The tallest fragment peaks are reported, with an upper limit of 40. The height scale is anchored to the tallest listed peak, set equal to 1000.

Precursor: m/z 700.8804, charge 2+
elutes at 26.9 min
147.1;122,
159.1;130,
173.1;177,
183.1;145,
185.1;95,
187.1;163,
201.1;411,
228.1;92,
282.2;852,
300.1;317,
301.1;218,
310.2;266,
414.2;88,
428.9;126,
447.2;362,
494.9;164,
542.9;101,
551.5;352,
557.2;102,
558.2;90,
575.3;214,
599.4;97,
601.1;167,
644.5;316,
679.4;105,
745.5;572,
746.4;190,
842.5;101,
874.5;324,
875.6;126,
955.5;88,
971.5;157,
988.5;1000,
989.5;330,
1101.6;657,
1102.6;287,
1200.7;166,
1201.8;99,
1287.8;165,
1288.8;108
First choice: ISVLNEGIQHYK - 99%
Formula: C63H101N17O19
Theoretical neutral mass: 1399.7460 Da
Error: +0.2 ppm
Source protein: DivIVA family protein (Ccel_0600, B8I757)
Protein positions: 50-61
Species: Ruminiclostridium cellulolyticum
Neutral mass: 1399.746 Da
Explained peaks: 147.1 -> y1, 173.1 -> a2, 183.1 -> b2-H2O, 201.1 -> b2, 282.2 -> b3-H2O, 300.1 -> b3, 310.2 -> y2, 428.9 -> y7-H2O++, 447.2 -> y3, 494.9 -> y8++, 551.5 -> y9++, 575.3 -> y4, 601.1 -> y10++, 644.5 -> y11++, 745.5 -> y6, 746.4 -> y6 13C, 874.5 -> y7, 875.6 -> y7 13C, 971.5 -> y8-NH3, 988.5 -> y8, 989.5 -> y8 13C, 1101.6 -> y9, 1102.6 -> y9 13C, 1200.7 -> y10, 1201.8 -> y10 13C, 1287.8 -> y11, 1288.8 -> y11 13C

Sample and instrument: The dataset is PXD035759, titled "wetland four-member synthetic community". Sample details: organism: Ruminiclostridium cellulolyticum + Desulfovibrio vulgaris + Methanospirillum hungatei + Methanosaeta concilii; strain: H10 + Hildenborough + JF-1 + GP6; material: cells (quad-culture cell pellet); medium: modified VM medium with 10 g/L cellulose. Proteolytic enzyme: trypsin. Acquired on LTQ Orbitrap Elite with HCD. Fragments were measured at unit resolution, so match them within 0.5 m/z.